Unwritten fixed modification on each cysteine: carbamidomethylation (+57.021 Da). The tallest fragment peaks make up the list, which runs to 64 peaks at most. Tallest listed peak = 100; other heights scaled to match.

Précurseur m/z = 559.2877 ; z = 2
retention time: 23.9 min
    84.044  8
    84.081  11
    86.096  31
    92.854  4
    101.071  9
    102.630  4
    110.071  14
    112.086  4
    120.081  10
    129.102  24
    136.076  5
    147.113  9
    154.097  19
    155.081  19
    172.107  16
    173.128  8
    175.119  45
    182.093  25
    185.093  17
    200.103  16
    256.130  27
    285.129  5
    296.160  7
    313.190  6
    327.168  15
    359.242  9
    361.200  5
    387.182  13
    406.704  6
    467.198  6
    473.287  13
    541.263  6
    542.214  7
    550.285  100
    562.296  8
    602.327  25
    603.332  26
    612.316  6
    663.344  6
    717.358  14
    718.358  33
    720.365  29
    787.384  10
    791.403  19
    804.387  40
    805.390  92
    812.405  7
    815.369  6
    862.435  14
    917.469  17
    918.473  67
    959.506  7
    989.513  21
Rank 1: QALSDENAIR at M+1
Confidence in the match: very likely, 90%
Mods: none; Molecular formula: C45H77N15O18; Matched intensity: 52%; Measured neutral mass: 1116.561 Da (M+1 peak)
Peak annotations:
    84.044  8 = imm(E-H2O)
    84.081  11 = ?
    86.096  31 = imm(L/I)
    92.854  4 = ?
    101.071  9 = a1
    102.630  4 = ?
    110.071  14 = ?
    112.086  4 = imm(R-NH3)
    120.081  10 = ?
    129.102  24 = ?
    136.076  5 = ?
    147.113  9 = ?
    154.097  19 = ?
    155.081  19 = ?
    172.107  16 = a2
    173.128  8 = ?
    175.119  45 = y1
    182.093  25 = b2-H2O
    185.093  17 = ?
    200.103  16 = b2
    256.130  27 = ?
    285.129  5 = ?
    296.160  7 = b3-NH3
    313.190  6 = b3
    327.168  15 = ?
    359.242  9 = y3
    361.200  5 = ?
    387.182  13 = ?
    406.704  6 = ?
    467.198  6 = ?
    473.287  13 = y4
    541.263  6 = ?
    542.214  7 = ?
    550.285  100 = ?
    562.296  8 = ?
    602.327  25 = y5
    603.332  26 = y5 M+1
    612.316  6 = ?
    663.344  6 = ?
    717.358  14 = y6
    718.358  33 = y6 M+1
    720.365  29 = ?
    787.384  10 = ?
    791.403  19 = ?
    804.387  40 = y7
    805.390  92 = y7 M+1
    812.405  7 = ?
    815.369  6 = ?
    862.435  14 = ?
    917.469  17 = y8
    918.473  67 = y8 M+1
    959.506  7 = ?
    989.513  21 = ?

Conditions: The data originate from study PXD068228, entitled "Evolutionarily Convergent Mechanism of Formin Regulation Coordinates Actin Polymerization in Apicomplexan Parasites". Biological source: Toxoplasma gondii ME49. The sample: strain: ME49; extract: in-gel tryptic digest. Protease for the digest: trypsin. What were the spectra measured on? Orbitrap Eclipse.